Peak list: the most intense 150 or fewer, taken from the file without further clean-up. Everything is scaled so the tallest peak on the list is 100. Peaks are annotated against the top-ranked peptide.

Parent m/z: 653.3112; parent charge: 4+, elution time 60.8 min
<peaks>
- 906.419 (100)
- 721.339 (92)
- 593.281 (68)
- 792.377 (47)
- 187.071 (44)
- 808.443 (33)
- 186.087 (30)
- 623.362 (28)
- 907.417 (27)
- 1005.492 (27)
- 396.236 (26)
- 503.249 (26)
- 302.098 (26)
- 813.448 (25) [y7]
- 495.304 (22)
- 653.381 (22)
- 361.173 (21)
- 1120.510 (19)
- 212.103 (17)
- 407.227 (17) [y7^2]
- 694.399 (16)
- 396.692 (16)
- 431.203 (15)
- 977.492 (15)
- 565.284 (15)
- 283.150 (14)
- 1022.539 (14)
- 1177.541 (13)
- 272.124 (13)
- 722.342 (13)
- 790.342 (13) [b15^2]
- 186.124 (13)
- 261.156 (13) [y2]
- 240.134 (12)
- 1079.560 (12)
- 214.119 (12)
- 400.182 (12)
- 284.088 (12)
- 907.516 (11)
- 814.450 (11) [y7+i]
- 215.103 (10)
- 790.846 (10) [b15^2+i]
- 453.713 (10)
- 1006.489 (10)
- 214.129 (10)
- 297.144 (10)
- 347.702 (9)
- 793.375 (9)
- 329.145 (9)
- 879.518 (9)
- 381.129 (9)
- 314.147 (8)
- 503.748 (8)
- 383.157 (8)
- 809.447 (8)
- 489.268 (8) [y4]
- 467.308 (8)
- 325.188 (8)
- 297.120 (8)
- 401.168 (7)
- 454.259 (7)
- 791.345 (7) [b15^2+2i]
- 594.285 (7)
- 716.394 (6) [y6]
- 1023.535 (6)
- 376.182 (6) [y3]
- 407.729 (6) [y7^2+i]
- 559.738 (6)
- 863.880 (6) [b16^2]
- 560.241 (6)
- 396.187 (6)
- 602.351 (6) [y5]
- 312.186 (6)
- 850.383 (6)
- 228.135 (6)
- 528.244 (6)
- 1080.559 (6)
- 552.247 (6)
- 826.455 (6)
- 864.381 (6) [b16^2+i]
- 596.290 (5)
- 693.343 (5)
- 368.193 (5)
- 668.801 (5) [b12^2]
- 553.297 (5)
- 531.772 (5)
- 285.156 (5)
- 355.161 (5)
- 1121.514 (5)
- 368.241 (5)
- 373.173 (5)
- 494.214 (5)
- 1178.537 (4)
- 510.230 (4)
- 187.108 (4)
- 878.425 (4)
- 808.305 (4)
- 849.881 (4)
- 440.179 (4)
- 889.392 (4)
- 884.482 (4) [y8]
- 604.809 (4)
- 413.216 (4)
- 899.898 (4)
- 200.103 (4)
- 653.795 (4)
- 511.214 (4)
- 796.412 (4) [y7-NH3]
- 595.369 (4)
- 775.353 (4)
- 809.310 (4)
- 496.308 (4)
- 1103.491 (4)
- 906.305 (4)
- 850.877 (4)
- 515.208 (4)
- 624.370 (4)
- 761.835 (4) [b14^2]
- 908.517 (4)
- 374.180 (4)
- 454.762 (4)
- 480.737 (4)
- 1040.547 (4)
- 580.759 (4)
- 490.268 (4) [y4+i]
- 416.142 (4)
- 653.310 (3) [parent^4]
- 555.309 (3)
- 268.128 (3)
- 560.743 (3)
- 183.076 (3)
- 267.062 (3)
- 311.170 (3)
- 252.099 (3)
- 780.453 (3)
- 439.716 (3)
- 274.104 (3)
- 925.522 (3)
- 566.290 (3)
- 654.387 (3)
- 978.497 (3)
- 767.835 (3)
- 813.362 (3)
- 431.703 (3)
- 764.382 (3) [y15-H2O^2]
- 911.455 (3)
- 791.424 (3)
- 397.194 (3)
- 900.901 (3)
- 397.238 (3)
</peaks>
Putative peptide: KKYGQDAC(+57.02)NVGDEGGFAPNILDNK - 0.90
Mods: carbamidomethylation on C8
Chemical formula: C111H172N32O39S
Monoisotopic mass: 2609.2180 Da
Precursor error: -0.9 ppm
Explained intensity: 11%
Backbone bonds with an ion: 10 of 23
From protein: Enolase (O02654)
Position in protein: 198-221
Precursor neutral mass: 2609.216 Da

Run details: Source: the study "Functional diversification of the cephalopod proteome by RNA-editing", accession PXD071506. The study's record names Homo sapiens and Doryteuthis pealeii. Multi-protease digestion for abundance proteomics, phosphopeptide enrichment, and solvent-shift protein stability assays; LC-MS/MS on an Orbitrap Exploris 480. Proteolytic enzyme: trypsin. Recorded with HCD fragmentation (instrument: Orbitrap Exploris 480).